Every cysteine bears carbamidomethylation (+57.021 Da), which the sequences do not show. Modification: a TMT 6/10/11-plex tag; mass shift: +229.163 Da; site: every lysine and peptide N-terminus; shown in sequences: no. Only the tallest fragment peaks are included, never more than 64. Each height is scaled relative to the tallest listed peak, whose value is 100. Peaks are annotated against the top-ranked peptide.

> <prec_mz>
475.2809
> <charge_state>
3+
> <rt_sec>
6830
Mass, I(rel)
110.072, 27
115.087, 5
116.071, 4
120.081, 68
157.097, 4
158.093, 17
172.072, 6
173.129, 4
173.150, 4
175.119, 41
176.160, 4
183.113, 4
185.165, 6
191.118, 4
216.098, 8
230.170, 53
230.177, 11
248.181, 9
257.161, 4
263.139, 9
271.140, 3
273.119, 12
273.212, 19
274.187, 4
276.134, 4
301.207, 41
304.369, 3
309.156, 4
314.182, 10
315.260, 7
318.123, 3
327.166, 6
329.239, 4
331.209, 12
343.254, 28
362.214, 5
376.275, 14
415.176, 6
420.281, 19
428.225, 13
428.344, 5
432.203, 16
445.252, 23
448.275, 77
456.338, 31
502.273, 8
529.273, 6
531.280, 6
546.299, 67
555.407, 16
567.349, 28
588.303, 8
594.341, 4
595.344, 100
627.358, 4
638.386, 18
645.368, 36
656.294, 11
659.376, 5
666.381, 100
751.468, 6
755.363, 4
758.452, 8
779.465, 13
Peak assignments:
- y(1) +R, 175.119
- y(2) +V, 274.187
- y(3) +G, 331.209
- y(4) +N, 445.252
- y(5) +T, 546.299
- y(6) +V, 645.368
- y(7) +L, 758.452
- b(1) +A, 301.207
- b(2) +F, 448.275
- b(3) +F, 595.344
- b(4) +A, 666.381
- b(5) +L, 779.465
- y(1)-NH3, 158.093
- y(2)-NH3, 257.161
- y(3)-NH3, 314.182
- y(4)-NH3, 428.225
- y(5)-NH3, 529.273
- y(6)-H2O, 627.358
- a(1), 273.212
- a(2), 420.281
- a(3), 567.349
- a(4), 638.386
- a(5), 751.468
- internal-GV, 157.097
- internal-NG, 172.072
- internal-TN, 216.098
- internal-NGV, 271.140
- internal-TNG, 273.119
- immonium F, 120.081
- cleaved tag, 230.170
First choice: AFFALVTNGVR (confidence 99%)
Error: +1.6 ppm
Matched intensity: 74%
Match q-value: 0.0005
Taxon: Homo sapiens
Neutral mass: 1422.821 Da

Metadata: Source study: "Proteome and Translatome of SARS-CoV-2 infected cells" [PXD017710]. Species of origin: Homo sapiens. Sample details: run type: fraction series; material: cells; fraction: 8. The protein sample was treated with trypsin for digestion. Data were collected with HCD fragmentation on Q Exactive HF.